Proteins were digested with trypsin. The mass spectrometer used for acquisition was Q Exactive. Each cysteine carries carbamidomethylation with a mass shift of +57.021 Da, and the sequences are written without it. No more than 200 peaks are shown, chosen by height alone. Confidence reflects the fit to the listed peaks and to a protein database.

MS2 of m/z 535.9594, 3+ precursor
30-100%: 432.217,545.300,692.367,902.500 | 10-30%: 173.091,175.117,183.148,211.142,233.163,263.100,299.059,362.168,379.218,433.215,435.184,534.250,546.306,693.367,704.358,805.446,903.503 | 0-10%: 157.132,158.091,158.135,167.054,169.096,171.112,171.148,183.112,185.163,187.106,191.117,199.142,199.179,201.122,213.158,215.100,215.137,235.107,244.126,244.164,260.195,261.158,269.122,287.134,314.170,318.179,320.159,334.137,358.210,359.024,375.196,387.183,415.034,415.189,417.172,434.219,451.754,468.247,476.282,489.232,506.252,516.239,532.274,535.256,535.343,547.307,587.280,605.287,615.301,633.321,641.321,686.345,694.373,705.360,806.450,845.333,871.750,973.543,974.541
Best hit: TAFDVVAPLFLGAER
Reliability: 0.99
PTMs: none
Elemental formula: C75H116N18O21
Calculated monoisotopic mass: 1604.8562 Da
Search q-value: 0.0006
Order not fixed by the main ion series: T1-A2, A13-E14
Interpreted peaks: 158.091 y1-NH3, 169.096 int(AP), 171.112 int(VA), 171.148 int(VV-CO), 173.091 b2, 175.117 y1, 183.148 int(PL-CO), 187.106 int(DV-CO), 199.142 int(VV), 211.142 int(PL), 215.100 int(DV), 233.163 int(LF-CO), 235.107 int(FD-CO), 261.158 int(LF), 263.100 int(FD), 287.134 y2-NH3, 314.170 int(DVV), 318.179 int(FLG), 320.159 b3, 334.137 int(AFD), 358.210 int(PLF), 362.168 int(FDV), 375.196 y3, 415.189 y4-NH3, 417.172 b4-H2O, 432.217 y4, 435.184 b4, 451.754 y8(2+), 516.239 b5-H2O, 534.250 b5, 535.256 b5 isotope, 545.300 y5, 546.306 y5 isotope, 547.307 y5 2nd isotope, 615.301 b6-H2O, 633.321 b6, 686.345 b7-H2O, 692.367 y6, 693.367 y6 isotope, 694.373 y6 2nd isotope, 704.358 b7, 705.360 b7 isotope, 805.446 y7, 806.450 y7 isotope, 902.500 y8, 903.503 y8 isotope, 973.543 y9, 974.541 y9 isotope